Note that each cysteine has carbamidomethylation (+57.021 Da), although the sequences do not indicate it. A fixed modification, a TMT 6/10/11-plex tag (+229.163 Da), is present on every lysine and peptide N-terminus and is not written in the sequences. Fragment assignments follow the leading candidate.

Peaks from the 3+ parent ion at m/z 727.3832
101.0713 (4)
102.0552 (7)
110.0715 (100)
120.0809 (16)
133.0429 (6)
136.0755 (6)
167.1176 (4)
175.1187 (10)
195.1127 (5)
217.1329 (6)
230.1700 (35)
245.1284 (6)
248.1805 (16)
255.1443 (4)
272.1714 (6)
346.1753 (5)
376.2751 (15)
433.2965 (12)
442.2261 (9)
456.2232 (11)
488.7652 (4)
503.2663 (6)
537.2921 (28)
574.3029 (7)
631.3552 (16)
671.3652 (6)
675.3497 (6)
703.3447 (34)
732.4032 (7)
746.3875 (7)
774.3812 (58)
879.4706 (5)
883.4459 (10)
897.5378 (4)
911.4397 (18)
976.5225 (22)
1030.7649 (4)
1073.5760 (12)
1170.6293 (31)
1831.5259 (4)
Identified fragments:
- 175.1187: y(1)
- 272.1714: y(2)
- 631.3552: y(5)
- 732.4032: y(6)
- 879.4706: y(7)
- 976.5225: y(8)
- 488.7652: y(8) 2+
- 1073.5760: y(9)
- 537.2921: y(9) 2+
- 1170.6293: y(10)
- 503.2663: b(3)
- 574.3029: b(4)
- 703.3447: b(5)
- 774.3812: b(6)
- 911.4397: b(7)
- 456.2232: b(7) 2+
- 255.1443: y(2)-NH3
- 675.3497: a(5)
- 746.3875: a(6)
- 883.4459: a(7)
- 167.1176: internal PP-CO
- 195.1127: internal PP
- 217.1329: internal PF-CO
- 245.1284: internal PF
- 346.1753: internal PFT
- 102.0552: Imm-E
- 110.0715: Imm-H
- 120.0809: Imm-F
- 136.0755: Imm-Y
- 230.1700: intact tag
Best match: GSEAEAHVPPPFTPYVPR (prob. 99%)
Molecular formula: C98[13C]4H151N24[15N]O28; Calculated mass: 2179.1265 Da; Error: +0.6 ppm; Intensity explained: 86%; Measured neutral mass: 2179.128 Da; Order not shown by the fragments: G1-E3, P14-V16

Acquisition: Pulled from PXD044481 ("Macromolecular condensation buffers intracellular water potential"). Organism of origin: Mus musculus. Primary mouse lung fibroblasts were adapted for two weeks to different temperatures and medium osmolarities to study proteome and phosphoproteome adaptation to changes in water potential. Ten samples (five conditions in duplicate) were TMT-labelled, pooled and fractionated. Sample conditions: material: primary lung fibroblasts; tmt channels: control, hypoosmotic, hyperosmotic, low temperature, high temperature (duplicates) mixed in one run. The digest was prepared with trypsin. Note that the data were acquired on Q Exactive with HCD fragmentation.